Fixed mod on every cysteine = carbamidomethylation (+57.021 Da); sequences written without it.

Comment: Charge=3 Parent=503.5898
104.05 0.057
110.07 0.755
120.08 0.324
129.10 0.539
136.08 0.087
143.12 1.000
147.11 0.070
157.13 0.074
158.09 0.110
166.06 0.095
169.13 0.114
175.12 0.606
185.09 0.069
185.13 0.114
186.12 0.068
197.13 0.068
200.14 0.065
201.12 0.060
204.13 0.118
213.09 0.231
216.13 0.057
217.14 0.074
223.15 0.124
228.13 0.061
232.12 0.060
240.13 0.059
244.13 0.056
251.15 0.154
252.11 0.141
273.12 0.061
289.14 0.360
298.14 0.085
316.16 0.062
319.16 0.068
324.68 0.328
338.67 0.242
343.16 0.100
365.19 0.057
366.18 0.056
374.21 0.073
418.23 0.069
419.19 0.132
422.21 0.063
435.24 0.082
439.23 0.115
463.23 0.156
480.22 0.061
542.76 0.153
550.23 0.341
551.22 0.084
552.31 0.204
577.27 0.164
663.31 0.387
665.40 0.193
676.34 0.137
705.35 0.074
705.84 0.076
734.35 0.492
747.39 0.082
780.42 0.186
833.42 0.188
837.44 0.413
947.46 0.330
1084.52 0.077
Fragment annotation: y_1 at 175.12; y_3 at 419.19; y_4 at 550.23; y_5 at 663.31; y_6 at 734.35; y_7 at 833.42; y_8 at 947.46; y_9 at 1084.52; y_9++ at 542.76; y_12++ at 705.35; b_2 at 197.13; b_6 at 676.34; b_6++ at 338.67; y_1-NH3 at 158.09; y_2-NH3 at 273.12; a_2 at 169.13; internal DIH at 366.18; internal PDIH at 463.23; internal DIHN at 480.22; internal PDIHN at 577.27; Imm-M at 104.05; Imm-H at 110.07; y_12++ 13C at 705.84
Ranked matches: {"VPDIHNVALMEDR": "confident"}
Chemical formula: C64H105N19O21S
Monoisotopic mass: 1507.7453 Da
Precursor error: +1.5 ppm
Share of listed intensity explained: 43%
Cleavages seen: 10 of 12
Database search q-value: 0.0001
Observed mass: 1507.748 Da

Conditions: Taxonomy: Escherichia coli. Protease: trypsin. Which instrument and fragmentation? Q Exactive and HCD.